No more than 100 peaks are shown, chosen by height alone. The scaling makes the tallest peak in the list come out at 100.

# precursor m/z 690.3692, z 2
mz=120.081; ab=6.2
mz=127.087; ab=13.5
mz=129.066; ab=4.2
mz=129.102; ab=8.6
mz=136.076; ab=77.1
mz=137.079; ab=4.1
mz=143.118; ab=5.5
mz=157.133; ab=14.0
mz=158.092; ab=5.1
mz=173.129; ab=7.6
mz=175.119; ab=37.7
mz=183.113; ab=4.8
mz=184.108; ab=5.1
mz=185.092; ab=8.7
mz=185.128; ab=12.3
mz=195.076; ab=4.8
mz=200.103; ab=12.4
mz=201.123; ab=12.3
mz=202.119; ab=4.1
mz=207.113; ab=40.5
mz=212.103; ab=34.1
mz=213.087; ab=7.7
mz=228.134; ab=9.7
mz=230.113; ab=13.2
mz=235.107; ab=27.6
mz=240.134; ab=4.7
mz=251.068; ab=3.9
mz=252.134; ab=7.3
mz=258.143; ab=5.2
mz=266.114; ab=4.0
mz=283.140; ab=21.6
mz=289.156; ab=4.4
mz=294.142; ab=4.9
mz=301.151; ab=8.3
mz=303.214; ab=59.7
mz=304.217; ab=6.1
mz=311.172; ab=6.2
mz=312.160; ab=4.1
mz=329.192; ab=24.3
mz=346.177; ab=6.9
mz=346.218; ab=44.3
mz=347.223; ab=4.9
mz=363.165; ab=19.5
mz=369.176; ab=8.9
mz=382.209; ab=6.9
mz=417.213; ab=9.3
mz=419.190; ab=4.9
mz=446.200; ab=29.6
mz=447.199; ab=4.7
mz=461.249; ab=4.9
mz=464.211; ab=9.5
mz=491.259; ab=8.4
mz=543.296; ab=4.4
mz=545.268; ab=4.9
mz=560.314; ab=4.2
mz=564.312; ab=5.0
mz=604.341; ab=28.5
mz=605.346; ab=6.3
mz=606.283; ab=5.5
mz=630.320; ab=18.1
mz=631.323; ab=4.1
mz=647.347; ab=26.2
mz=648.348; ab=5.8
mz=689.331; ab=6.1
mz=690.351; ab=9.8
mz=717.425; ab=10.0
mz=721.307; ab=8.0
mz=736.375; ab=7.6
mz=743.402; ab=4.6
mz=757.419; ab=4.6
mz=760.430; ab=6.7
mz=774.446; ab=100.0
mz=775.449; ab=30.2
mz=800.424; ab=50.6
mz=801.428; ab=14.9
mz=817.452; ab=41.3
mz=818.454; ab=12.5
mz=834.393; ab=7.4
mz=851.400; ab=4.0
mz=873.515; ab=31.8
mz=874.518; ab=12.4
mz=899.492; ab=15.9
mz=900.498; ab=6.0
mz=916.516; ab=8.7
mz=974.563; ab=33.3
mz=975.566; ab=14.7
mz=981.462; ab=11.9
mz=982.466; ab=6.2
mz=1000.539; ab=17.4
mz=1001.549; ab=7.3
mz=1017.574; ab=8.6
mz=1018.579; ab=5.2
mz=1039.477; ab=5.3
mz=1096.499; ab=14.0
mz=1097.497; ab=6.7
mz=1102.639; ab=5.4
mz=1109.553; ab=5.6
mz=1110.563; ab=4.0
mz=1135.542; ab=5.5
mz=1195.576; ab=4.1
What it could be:
1. YAQTVGISVDK[Carbamyl]R - 0.90
Modified residues: carbamylation on K11
Theoretical neutral mass: 1378.7205 Da
Error: +2.4 ppm
Cleavages seen: 10 of 11
From protein: Ribosomal protein rpl13 (PTSG_04459, F2U8M2)
Position in protein: 97-108
Observed mass: 1378.724 Da
Residues the ladder does not order: Y1-A2
Marked peaks: 136.076 (Imm-Y) | 137.079 (Imm-Y M+1) | 158.092 (y1-NH3) | 173.129 (int(TV-CO)) | 175.119 (y1) | 183.113 (int(TV-H2O)) | 200.103 (int(AQ)) | 201.123 (int(TV)) | 202.119 (int(QT-CO)) | 207.113 (a2) | 212.103 (int(QT-H2O)) | 230.113 (int(QT)) | 235.107 (b2) | 240.134 (int(TVG-H2O)) | 258.143 (int(TVG)) | 283.140 (int(AQT-H2O)) | 301.151 (int(AQT)) | 329.192 (y2-NH3) | 346.218 (y2) | 347.223 (y2 M+1) | 363.165 (b3) | 446.200 (b4-H2O) | 461.249 (y3) | 464.211 (b4) | 545.268 (b5-H2O) | 560.314 (y4) | 564.312 (y10-H2O²⁺) | 630.320 (y5-NH3) | 631.323 (y5-NH3 M+1) | 647.347 (y5) | 648.348 (y5 M+1) | 743.402 (y6-NH3) | 760.430 (y6) | 800.424 (y7-NH3) | 801.428 (y7-NH3 M+1) | 817.452 (y7) | 818.454 (y7 M+1) | 899.492 (y8-NH3) | 900.498 (y8-NH3 M+1) | 916.516 (y8) | 1000.539 (y9-NH3) | 1001.549 (y9-NH3 M+1) | 1017.574 (y9) | 1018.579 (y9 M+1)

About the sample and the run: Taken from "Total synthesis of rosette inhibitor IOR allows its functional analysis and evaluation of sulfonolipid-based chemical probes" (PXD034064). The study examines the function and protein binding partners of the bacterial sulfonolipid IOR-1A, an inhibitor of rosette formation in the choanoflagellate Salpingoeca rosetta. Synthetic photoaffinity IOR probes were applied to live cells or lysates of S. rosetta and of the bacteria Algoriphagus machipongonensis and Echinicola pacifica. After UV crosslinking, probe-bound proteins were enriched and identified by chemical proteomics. Enzyme used for proteolysis: trypsin.